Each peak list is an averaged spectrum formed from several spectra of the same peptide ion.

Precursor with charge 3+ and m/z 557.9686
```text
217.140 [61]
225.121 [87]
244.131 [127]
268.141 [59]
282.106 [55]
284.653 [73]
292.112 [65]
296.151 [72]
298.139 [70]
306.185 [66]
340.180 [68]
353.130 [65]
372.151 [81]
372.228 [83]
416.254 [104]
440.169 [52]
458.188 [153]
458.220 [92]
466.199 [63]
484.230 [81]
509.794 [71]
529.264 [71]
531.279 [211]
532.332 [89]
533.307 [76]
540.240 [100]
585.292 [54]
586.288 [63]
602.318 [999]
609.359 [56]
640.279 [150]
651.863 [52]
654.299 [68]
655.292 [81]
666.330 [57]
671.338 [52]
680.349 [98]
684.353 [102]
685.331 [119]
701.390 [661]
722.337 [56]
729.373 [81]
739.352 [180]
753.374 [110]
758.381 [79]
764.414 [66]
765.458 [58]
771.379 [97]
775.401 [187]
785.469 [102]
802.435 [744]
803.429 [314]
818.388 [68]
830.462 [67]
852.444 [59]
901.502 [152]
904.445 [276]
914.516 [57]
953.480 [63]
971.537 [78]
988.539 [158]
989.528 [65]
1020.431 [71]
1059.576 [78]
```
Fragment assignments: 416.254 -> y3, 531.279 -> y4, 602.318 -> y5, 701.390 -> y6, 802.435 -> y7, 901.502 -> y8, 988.539 -> y9, 1059.576 -> y10, 729.373 -> y14++, 684.353 -> b7, 771.379 -> b8, 585.292 -> y5-NH3, 671.338 -> y13-NH3++, 666.330 -> b7-H2O, 753.374 -> b8-H2O, 852.444 -> b9-H2O, 953.480 -> b10-H2O, 458.188 -> PDSAS internal, 803.429 -> y7 isotope, 989.528 -> y9 isotope
Proposed peptide: ITVPDSASVTVADLQR (almost certain)
Theoretical neutral mass: 1670.8839 Da; Intensity explained: 53%; Bonds covered: 9 of 15; Residues whose order the peaks leave open: I1-T2, V3-S6, L14-R16

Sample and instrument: Source species: Zea mays. The method of fragmentation was CID.